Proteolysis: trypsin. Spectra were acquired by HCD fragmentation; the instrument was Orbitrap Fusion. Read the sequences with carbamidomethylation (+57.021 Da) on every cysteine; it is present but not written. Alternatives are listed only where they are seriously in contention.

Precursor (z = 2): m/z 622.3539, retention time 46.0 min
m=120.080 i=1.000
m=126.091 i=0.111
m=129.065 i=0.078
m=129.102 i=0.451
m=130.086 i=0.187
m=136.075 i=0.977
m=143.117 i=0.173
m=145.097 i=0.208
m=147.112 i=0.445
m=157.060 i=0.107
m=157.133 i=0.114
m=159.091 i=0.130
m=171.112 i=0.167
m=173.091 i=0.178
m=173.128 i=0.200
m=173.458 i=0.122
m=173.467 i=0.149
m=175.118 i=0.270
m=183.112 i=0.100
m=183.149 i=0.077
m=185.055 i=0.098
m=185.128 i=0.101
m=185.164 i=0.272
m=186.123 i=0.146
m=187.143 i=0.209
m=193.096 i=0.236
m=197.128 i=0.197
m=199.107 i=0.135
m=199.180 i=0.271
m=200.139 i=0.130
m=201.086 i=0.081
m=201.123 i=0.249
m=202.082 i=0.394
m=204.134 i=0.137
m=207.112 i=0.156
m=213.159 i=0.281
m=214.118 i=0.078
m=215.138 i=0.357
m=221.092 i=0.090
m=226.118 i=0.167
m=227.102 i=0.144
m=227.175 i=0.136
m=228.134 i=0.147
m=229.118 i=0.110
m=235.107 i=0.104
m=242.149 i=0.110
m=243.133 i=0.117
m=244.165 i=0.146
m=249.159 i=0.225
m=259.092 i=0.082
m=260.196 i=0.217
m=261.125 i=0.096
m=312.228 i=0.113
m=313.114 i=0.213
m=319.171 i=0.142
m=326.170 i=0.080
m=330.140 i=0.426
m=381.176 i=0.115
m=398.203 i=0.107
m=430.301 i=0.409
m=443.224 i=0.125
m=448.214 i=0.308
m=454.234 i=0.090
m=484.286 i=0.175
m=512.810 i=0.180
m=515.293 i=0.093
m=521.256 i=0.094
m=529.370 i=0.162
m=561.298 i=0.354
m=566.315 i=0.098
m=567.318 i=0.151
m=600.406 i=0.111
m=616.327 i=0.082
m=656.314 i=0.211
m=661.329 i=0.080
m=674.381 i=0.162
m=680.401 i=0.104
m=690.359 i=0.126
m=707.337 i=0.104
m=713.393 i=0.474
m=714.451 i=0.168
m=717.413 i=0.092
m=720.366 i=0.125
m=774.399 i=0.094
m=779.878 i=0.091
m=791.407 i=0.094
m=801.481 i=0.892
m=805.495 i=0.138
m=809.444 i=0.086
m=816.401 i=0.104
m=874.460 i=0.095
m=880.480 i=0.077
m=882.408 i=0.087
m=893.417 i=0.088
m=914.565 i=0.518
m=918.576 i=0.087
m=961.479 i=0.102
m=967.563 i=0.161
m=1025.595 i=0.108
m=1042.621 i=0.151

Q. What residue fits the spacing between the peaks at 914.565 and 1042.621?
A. Peak-to-peak difference 128.056; matches glutamine (Q), residue mass 128.059.

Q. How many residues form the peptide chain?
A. 12 residues.

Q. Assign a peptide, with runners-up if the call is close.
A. SNQLSNAVGLLK - 0.99

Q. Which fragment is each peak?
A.
ion	m/z
y1-H2O	129.102
y1-NH3	130.086
y1	147.112
b2-NH3	185.055
b2	202.082
int AVG	228.134
y2	260.196
b3-NH3	313.114
b3	330.140
y4	430.301
b4	443.224
y10-H2O++	512.810
y5	529.370
y6	600.406
y7	714.451
y8	801.481
y9	914.565
y10-NH3	1025.595
y10	1042.621

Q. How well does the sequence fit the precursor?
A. 0.0 ppm, based on a calculated m/z of 622.3539.

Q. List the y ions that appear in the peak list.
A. y1, y2, y4, y5, y6, y7, y8, y9 and y10.

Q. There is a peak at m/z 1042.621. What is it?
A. The peak at m/z 1042.621 is y10: the last 10 residues (QLSNAVGLLK), charge 1+.

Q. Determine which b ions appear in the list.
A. b2, b3 and b4.